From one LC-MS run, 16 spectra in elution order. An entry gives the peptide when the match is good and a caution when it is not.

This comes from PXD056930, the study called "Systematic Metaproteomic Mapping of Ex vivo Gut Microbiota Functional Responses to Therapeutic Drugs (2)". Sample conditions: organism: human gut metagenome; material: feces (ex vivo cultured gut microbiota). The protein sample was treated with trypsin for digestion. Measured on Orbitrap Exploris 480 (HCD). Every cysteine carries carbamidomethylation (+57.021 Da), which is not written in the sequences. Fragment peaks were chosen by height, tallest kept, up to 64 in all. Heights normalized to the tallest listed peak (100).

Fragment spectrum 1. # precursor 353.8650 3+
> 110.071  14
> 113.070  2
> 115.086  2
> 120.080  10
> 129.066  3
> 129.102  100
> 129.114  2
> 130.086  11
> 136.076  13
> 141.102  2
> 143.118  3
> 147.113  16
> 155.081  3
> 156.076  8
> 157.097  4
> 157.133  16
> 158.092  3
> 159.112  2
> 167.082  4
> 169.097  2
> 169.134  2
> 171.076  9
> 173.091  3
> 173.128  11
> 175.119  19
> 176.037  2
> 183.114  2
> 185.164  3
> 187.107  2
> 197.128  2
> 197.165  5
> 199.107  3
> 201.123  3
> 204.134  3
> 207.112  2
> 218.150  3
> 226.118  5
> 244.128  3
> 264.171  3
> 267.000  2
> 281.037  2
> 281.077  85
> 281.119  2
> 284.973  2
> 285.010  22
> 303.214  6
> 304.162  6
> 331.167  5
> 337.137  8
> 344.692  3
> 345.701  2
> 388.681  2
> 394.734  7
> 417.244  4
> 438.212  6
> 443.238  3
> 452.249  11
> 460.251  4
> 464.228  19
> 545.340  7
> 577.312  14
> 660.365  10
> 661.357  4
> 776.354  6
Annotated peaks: 175.119 (y1 +R); 303.214 (y2 +K); 545.340 (y4 +EI); 660.365 (y5 +N[+0.9840]); 394.734 (y6 2+ +K); 452.249 (y7 2+ +D); 157.097 (b2 +GV); 443.238 (b8 2+); 158.092 (y1-NH3); 264.171 (y4-H2O 2+); 129.102 (a2); 244.128 (a3); 129.114 (immonium R)
Putative peptide: GVDKN[+0.9840]EIKR
How sure: 99%
Close rivals: n/a
Error: +1.1 ppm; Precursor neutral mass: 1058.573 Da

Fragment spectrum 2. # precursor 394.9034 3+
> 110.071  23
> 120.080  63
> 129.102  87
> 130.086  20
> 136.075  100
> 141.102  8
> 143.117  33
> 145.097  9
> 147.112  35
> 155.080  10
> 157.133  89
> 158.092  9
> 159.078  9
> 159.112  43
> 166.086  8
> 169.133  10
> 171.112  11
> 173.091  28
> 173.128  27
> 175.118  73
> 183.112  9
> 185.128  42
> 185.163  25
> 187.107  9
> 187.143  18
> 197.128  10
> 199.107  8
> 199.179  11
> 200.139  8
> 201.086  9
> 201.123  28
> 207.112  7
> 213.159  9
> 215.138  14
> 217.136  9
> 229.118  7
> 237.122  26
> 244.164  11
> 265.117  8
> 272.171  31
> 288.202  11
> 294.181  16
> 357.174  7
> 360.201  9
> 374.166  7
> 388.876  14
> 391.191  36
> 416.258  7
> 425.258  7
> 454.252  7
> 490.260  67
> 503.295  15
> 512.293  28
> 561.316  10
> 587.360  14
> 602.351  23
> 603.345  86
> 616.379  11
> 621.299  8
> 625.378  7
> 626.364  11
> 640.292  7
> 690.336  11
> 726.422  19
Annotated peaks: 175.118 (y1 +R); 288.202 (y2 +L); 425.258 (y3 +H); 512.293 (y4 +S); 625.378 (y5 +I); 726.422 (y6 +T); 244.164 (b2 +K[+14.0157]T); 158.092 (y1-NH3); 110.071 (immonium H)
Putative peptide: K[+14.0157]TGGVTISHLR
How sure: 35%
Close rivals: another sequence or form (65%)
Precursor neutral mass: 1181.688 Da

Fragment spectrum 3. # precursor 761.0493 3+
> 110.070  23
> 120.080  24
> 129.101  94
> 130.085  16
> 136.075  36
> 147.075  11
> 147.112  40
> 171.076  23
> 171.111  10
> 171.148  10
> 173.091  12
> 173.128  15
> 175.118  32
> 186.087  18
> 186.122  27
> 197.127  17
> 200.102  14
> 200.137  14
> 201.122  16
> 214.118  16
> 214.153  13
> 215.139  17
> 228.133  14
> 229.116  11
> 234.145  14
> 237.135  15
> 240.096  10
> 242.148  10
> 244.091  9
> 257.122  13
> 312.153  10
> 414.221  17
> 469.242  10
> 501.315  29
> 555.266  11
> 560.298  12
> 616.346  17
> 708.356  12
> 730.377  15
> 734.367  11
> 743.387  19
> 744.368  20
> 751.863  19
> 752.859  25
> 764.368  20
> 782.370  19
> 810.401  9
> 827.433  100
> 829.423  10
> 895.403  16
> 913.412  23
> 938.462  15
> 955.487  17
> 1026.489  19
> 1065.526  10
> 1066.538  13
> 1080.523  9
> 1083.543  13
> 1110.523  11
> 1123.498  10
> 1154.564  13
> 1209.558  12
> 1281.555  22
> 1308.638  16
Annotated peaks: 175.118 (y1 +R); 501.315 (y4 +NIV); 616.346 (y5 +N[+0.9840]); 730.377 (y6 +N); 827.433 (y7 +P); 414.221 (y7 2+); 955.487 (y8 +Q); 1083.543 (y9 +Q); 1154.564 (y10 +A); 237.135 (b2 +VH); 782.370 (b8); 913.412 (b9 +M); 1026.489 (b10 +L); 810.401 (y7-NH3); 938.462 (y8-NH3); 1066.538 (y9-NH3); 764.368 (b8-H2O); 895.403 (b9-H2O); 1110.523 (b11-NH3); 555.266 (b11-H2O 2+); 1308.638 (b13-H2O); 110.070 (immonium H)
Putative peptide: VHTQTAGSMLTAQQPNN[+0.9840]NIVR
How sure: 85%
Close rivals: VHTQTAGSMLTAQQPNNN[+0.9840]IVR (10%); VHTQTAGSMLTAQQPN[+0.9840]NNIVR (5%)
Error: -0.9 ppm; Precursor neutral mass: 2280.126 Da

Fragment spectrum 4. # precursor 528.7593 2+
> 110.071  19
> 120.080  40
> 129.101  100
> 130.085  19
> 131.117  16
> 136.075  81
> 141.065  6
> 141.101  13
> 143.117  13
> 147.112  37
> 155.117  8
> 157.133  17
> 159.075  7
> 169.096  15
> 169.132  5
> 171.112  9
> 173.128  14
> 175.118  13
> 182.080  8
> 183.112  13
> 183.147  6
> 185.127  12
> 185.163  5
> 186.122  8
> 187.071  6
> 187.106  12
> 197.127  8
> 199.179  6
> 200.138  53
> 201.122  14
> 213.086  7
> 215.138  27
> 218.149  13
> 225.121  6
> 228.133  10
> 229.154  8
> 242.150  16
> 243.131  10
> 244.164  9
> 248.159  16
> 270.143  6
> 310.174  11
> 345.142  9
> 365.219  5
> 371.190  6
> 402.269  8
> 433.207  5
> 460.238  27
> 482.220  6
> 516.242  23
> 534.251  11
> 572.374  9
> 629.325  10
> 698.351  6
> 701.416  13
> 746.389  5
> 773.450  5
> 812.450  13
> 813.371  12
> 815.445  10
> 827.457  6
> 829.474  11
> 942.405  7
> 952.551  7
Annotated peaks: 147.112 (y1 +K); 218.149 (y2 +A); 365.219 (y3 +F); 698.351 (y6 +MTT); 813.371 (y7 +D); 942.405 (y8 +E); 243.131 (b2 +LE); 129.101 (y1-H2O); 130.085 (y1-NH3); 200.138 (y2-H2O); 201.122 (y2-NH3); 225.121 (b2-H2O); 215.138 (a2); 120.080 (immonium F)
Putative peptide: LEDMTTFAK picked at isotope +1
How sure: 99%
Close rivals: n/a
Precursor neutral mass: 1055.504 Da (M+1 peak)

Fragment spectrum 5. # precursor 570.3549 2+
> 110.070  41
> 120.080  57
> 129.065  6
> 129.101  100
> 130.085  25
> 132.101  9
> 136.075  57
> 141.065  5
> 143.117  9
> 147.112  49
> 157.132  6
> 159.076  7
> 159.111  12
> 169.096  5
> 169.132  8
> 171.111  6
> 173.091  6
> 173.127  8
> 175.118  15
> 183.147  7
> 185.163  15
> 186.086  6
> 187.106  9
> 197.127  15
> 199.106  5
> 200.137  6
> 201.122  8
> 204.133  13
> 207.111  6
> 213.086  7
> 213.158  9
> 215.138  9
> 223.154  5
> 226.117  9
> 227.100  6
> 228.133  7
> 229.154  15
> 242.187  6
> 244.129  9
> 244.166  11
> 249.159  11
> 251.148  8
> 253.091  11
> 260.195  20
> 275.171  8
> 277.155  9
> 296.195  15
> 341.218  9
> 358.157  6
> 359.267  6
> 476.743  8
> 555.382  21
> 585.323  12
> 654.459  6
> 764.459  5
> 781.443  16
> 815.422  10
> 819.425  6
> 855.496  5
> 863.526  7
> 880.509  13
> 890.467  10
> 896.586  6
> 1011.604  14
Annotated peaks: 147.112 (y1 +K); 260.195 (y2 +I); 359.267 (y3 +V); 555.382 (y5 +PV); 654.459 (y6 +V); 896.586 (y8 +EI); 1011.604 (y9 +D); 244.129 (b2 +KD); 585.323 (b5 +EIV); 781.443 (b7 +PV); 880.509 (b8 +V); 129.101 (y1-H2O); 130.085 (y1-NH3); 242.187 (y2-H2O); 226.117 (b2-H2O); 227.100 (b2-NH3); 296.195 (internal VPV); 358.157 (internal DEI)
Putative peptide: KDEIVPVVIK
How sure: 99%
Close rivals: n/a
Error: -0.8 ppm; Precursor neutral mass: 1138.695 Da; Cleavage: one end was not made by the enzyme

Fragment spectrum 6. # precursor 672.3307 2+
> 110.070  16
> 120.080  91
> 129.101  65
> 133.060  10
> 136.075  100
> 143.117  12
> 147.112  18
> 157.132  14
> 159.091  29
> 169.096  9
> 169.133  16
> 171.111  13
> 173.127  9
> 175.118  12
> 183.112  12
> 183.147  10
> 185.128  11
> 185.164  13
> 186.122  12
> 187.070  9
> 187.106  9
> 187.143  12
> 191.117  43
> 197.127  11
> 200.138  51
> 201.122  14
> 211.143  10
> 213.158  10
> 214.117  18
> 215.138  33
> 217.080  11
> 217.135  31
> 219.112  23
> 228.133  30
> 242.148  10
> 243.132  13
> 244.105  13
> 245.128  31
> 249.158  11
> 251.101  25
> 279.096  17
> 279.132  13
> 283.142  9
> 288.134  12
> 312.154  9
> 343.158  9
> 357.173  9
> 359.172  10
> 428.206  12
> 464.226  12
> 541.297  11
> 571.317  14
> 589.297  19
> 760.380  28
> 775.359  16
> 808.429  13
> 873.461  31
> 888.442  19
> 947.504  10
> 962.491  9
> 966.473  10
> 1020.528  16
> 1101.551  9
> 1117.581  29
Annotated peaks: 571.317 (y6); 962.491 (y9 +DYL); 219.112 (b2 +AF); 191.117 (a2); 283.142 (internal GPQ); 120.080 (immonium F); 136.075 (immonium Y)
Putative peptide: AFYDYLKGPQAA
How sure: 35%
Close rivals: PFGGPPGDELTTR (15%); another sequence or form (50%)
Precursor neutral mass: 1342.647 Da

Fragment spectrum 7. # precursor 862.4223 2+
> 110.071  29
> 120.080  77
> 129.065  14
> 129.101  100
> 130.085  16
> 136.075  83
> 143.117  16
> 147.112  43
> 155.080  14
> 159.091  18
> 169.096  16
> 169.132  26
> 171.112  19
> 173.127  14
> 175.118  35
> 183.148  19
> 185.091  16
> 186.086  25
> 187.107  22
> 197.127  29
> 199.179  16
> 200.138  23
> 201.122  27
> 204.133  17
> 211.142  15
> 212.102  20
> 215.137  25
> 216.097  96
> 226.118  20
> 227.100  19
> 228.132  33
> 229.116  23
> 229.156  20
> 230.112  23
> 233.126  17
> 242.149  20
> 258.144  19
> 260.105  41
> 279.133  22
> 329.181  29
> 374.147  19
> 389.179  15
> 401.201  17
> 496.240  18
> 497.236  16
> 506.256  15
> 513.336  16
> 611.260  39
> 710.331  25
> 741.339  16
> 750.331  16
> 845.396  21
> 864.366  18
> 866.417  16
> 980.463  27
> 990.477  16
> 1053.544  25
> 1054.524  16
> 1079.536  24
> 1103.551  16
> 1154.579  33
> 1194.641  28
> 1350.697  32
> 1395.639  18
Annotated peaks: 147.112 (y1 +K); 496.240 (y4 +GYE); 611.260 (y5 +N[+0.9840]); 710.331 (y6 +V); 866.417 (y8 +GV); 980.463 (y9 +N); 1079.536 (y10 +V); 1395.639 (y13 +ANM); 216.097 (b2 +TN); 329.181 (b3 +I); 129.101 (y1-H2O); 130.085 (y1-NH3); 258.144 (y2-H2O); 497.236 (b5-NH3); 136.075 (immonium Y)
Putative peptide: TNIANMVNGVVN[+0.9840]GYEK
How sure: 99%
Close rivals: n/a
Error: +3.1 ppm; Precursor neutral mass: 1722.830 Da

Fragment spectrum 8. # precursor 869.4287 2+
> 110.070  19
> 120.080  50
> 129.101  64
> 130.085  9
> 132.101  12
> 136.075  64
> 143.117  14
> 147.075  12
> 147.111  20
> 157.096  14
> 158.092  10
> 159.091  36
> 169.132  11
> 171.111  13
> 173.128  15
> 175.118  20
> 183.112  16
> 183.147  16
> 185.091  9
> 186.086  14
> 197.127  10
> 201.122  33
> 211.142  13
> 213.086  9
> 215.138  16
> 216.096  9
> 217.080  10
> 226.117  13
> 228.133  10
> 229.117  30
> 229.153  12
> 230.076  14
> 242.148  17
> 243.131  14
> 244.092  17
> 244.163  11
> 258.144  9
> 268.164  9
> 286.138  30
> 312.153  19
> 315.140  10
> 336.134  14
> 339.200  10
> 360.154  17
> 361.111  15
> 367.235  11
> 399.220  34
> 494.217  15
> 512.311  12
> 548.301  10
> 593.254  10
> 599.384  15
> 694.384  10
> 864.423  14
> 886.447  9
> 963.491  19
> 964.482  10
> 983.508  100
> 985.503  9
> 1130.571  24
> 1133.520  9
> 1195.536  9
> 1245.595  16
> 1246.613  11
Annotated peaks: 175.118 (y1 +R); 599.384 (y5); 886.447 (y8 +GDD); 983.508 (y9 +P); 1130.571 (y10 +F); 1245.595 (y11 +D); 201.122 (b2 +LS); 158.092 (y1-NH3); 183.112 (b2-H2O); 312.153 (b3-H2O); 173.128 (a2); 360.154 (internal DFP); 120.080 (immonium F); 136.075 (immonium Y)
Putative peptide: LSEYDFPGDDTPIIR
How sure: 90%
Close rivals: n/a
Error: +9.8 ppm; Precursor neutral mass: 1736.843 Da; Cleavage: one end was not made by the enzyme

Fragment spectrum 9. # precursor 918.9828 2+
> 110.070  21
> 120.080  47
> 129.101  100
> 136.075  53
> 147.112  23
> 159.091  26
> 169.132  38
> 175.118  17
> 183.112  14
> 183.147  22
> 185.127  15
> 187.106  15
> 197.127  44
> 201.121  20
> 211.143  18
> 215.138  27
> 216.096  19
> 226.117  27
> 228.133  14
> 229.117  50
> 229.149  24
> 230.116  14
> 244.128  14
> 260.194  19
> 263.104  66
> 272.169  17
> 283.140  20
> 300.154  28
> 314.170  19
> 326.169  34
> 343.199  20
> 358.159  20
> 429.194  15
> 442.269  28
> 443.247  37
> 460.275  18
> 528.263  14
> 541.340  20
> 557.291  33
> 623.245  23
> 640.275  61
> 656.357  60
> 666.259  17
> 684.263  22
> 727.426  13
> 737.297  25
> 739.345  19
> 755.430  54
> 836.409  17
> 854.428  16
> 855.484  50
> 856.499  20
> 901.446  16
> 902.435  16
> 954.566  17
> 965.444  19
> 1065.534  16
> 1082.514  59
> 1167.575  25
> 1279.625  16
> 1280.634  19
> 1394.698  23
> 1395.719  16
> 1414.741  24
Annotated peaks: 443.247 (y4); 1082.514 (y10); 343.199 (b3 +VDK); 442.269 (b4 +V); 557.291 (b5 +D); 656.357 (b6 +V); 755.430 (b7 +V); 1394.698 (b13); 229.117 (y2-H2O); 326.169 (b3-NH3); 187.106 (a2); 283.140 (internal PQG); 314.170 (internal VDV); 159.091 (immonium W)
Putative peptide: VDKVDVVPQGWGNPVEV
How sure: 80%
Close rivals: another sequence or form (20%)
Precursor neutral mass: 1835.951 Da

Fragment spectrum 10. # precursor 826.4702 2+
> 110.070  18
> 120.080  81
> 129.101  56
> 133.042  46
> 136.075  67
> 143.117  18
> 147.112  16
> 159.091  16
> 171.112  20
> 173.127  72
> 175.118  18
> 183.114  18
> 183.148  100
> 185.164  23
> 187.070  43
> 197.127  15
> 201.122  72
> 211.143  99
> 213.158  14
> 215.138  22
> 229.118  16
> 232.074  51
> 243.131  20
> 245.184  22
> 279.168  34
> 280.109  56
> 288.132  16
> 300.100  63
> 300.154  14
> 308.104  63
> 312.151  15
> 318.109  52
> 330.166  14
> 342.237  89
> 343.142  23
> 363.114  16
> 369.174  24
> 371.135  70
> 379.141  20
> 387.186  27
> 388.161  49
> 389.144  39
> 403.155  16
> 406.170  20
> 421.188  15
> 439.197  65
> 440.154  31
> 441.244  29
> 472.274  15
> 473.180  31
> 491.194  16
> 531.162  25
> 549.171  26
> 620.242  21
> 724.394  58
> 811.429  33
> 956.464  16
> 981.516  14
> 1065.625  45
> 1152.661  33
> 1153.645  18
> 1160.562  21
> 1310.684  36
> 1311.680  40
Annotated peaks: 245.184 (y2 +IL); 342.237 (y3 +P); 1065.625 (y10); 1152.661 (y11 +S); 201.122 (b2 +SL); 330.166 (b3 +E); 387.186 (b4 +G); 1310.684 (b13); 183.114 (b2-H2O); 312.151 (b3-H2O); 369.174 (b4-H2O); 173.127 (a2); 300.154 (internal LEG); 441.244 (internal PTNK); 1311.680 (b13 isotope)
Putative peptide: SLEGLSPTNKPSVPIL
How sure: 90%
Close rivals: n/a
Error: +4.0 ppm; Precursor neutral mass: 1650.926 Da; Cleavage: one end was not made by the enzyme

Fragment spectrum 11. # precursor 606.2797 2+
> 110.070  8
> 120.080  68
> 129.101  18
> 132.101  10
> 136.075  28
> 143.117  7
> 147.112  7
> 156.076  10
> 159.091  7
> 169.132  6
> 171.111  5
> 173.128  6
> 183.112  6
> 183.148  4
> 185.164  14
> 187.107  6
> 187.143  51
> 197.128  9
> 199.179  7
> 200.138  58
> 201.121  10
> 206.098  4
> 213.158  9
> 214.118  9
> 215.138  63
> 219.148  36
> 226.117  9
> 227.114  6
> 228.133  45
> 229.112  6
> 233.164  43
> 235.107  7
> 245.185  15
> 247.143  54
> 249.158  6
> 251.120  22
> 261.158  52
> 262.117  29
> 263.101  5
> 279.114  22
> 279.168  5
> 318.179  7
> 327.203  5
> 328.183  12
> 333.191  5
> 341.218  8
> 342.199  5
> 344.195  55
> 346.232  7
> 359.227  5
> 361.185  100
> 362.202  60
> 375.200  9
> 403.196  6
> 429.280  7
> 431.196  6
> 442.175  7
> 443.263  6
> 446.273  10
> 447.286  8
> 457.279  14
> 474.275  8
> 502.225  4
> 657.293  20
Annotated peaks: 156.076 (y1 +H); 227.114 (y2 +A); 431.196 (y4 +GF); 657.293 (y6 +PE); 279.114 (b2 +MF); 442.175 (b3 +Y); 251.120 (a2); 110.070 (immonium H); 120.080 (immonium F); 136.075 (immonium Y)
Putative peptide: MFYIPEGFAH
How sure: 65%
Close rivals: another sequence or form (35%)
Precursor neutral mass: 1210.545 Da

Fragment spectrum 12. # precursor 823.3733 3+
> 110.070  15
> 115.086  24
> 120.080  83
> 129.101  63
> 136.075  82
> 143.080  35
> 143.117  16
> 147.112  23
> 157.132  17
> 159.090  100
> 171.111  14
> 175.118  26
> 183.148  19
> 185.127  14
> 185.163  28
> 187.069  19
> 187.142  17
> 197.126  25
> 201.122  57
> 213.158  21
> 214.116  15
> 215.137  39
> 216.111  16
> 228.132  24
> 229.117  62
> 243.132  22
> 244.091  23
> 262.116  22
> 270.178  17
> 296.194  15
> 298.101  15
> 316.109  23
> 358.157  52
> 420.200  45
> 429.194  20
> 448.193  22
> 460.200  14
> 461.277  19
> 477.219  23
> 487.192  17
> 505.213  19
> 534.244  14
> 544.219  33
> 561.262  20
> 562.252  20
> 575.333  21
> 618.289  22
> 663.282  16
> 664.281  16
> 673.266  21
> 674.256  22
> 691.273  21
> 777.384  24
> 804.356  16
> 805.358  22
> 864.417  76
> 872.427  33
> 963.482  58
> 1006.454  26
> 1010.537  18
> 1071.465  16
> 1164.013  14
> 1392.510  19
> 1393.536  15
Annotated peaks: 175.118 (y1 +R); 575.333 (y5); 777.384 (y7 +SD); 864.417 (y8 +S); 963.482 (y9 +V); 143.080 (b2 +AA); 214.116 (b3 +A); 664.281 (b7); 1392.510 (b13); 115.086 (a2); 270.178 (internal VIG); 120.080 (immonium F); 136.075 (immonium Y)
Putative peptide: AAASESFGYNEDQIVSSDVIGMR and a sodium ion in place of a proton (+21.982 Da), position not fixed by the fragments
How sure: 40%
Close rivals: another sequence or form (60%)
Precursor neutral mass: 2467.098 Da

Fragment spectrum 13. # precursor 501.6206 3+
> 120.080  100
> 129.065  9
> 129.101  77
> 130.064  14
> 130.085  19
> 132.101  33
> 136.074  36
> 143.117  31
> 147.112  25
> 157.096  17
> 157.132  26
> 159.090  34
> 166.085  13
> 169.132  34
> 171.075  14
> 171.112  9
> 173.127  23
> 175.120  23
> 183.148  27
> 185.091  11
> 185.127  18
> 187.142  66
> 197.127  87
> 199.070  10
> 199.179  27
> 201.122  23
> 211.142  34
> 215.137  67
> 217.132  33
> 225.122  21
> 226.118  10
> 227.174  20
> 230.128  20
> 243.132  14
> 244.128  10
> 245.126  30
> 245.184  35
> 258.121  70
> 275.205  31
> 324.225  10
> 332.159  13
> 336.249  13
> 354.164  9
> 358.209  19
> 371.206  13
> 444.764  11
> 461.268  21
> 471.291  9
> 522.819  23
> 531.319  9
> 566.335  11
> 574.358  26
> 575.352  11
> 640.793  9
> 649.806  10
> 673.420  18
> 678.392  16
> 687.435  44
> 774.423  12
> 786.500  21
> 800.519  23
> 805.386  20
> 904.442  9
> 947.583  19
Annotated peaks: 147.112 (y1 +K); 275.205 (y2 +K); 461.268 (y4 +AD); 574.358 (y5 +L); 687.435 (y6 +L); 800.519 (y7 +I); 947.583 (y8 +F); 522.819 (y9 2+ +P); 566.335 (y10 2+ +S); 243.132 (b2 +EL); 129.101 (y1-H2O); 130.085 (y1-NH3); 678.392 (y12-H2O 2+); 225.122 (b2-H2O); 354.164 (b3-H2O); 215.137 (a2); 332.159 (internal SPF); 358.209 (internal PFI); 471.291 (internal PFIL); 120.080 (immonium F)
Putative peptide: ELESPFILLADKK
How sure: 99%
Close rivals: n/a
Error: +0.5 ppm; Precursor neutral mass: 1501.840 Da; Cleavage: one end was not made by the enzyme

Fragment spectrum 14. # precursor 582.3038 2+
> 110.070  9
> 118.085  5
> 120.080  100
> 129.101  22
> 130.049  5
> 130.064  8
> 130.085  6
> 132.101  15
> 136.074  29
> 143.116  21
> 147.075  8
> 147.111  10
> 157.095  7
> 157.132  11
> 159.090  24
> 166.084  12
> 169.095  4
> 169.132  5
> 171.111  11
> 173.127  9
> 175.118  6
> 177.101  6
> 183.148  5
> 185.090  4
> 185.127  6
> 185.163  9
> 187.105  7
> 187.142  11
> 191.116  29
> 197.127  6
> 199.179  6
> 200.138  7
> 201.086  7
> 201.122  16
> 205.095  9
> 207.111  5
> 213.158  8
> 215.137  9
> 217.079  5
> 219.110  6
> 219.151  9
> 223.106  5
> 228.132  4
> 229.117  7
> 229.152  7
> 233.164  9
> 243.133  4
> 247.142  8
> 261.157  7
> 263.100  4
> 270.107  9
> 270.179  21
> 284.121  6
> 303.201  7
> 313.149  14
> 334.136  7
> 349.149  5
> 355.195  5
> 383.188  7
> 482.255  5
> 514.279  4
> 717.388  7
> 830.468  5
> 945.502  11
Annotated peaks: 147.111 (y1 +K); 303.201 (y3 +GV); 717.388 (y6 +DWI); 830.468 (y7 +I); 945.502 (y8 +D); 219.110 (b2 +AF); 334.136 (b3 +D); 129.101 (y1-H2O); 130.085 (y1-NH3); 229.152 (y2-NH3); 191.116 (a2); 270.179 (internal IGV); 120.080 (immonium F); 159.090 (immonium W)
Putative peptide: AFDIDWIGVK
How sure: 60%
Close rivals: another sequence or form (40%)
Precursor neutral mass: 1162.593 Da

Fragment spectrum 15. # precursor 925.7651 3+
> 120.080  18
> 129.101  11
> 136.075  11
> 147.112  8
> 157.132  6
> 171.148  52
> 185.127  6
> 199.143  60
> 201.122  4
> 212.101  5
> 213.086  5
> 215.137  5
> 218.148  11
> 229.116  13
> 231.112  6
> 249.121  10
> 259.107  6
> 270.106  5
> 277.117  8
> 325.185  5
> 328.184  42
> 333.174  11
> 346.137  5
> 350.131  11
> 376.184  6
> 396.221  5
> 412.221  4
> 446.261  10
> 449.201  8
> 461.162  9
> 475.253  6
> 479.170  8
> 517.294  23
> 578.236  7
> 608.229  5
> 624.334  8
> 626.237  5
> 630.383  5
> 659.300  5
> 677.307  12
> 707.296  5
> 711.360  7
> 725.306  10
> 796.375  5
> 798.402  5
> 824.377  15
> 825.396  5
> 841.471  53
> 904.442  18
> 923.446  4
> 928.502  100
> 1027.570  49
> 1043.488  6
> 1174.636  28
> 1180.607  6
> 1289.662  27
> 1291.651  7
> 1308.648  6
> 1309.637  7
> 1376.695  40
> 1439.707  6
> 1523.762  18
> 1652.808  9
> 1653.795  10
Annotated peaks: 1439.707 (y12); 798.402 (y14 2+ +GV); 904.442 (y16 2+ +PD); 1043.488 (y18 2+ +YD); 711.360 (y12-H2O 2+); 136.075 (immonium Y)
Putative peptide: SGPDGYIYDPDGVSGDKIDYMLELR
How sure: 55%
Close rivals: another sequence or form (45%)
Precursor neutral mass: 2774.273 Da

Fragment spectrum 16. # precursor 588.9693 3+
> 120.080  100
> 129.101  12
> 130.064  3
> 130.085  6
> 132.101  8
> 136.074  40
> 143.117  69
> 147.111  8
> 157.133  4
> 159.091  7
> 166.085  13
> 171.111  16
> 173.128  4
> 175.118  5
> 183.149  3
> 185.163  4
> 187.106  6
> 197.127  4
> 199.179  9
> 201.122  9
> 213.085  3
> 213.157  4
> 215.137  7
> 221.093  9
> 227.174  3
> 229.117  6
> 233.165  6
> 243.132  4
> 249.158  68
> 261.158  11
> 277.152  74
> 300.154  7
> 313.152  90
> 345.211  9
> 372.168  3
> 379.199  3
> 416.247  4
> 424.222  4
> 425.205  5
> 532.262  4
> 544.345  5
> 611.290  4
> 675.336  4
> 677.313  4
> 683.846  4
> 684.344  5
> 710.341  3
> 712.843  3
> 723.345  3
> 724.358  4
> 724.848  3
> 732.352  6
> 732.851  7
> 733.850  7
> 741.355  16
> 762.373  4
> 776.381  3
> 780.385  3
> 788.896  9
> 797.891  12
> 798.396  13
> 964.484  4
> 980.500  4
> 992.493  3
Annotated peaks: 147.111 (y1 +K); 345.211 (y3 +PT); 416.247 (y4 +A); 544.345 (y5 +K); 683.846 (y13 2+); 741.355 (y14 2+ +D); 797.891 (y15 2+ +I); 171.111 (b2 +GI); 675.336 (b13 2+); 129.101 (y1-H2O); 130.085 (y1-NH3); 732.352 (y14-H2O 2+); 788.896 (y15-H2O 2+); 143.117 (a2); 300.154 (internal IDA); 684.344 (y13 2+ isotope); 732.851 (y14-H2O 2+ isotope); 798.396 (y15 2+ isotope)
Putative peptide: GIIDAILDGSIDKAPTK and a calcium ion in place of two protons (+37.947 Da), position not fixed by the fragments
How sure: 40%
Close rivals: another sequence or form (60%)
Precursor neutral mass: 1763.886 Da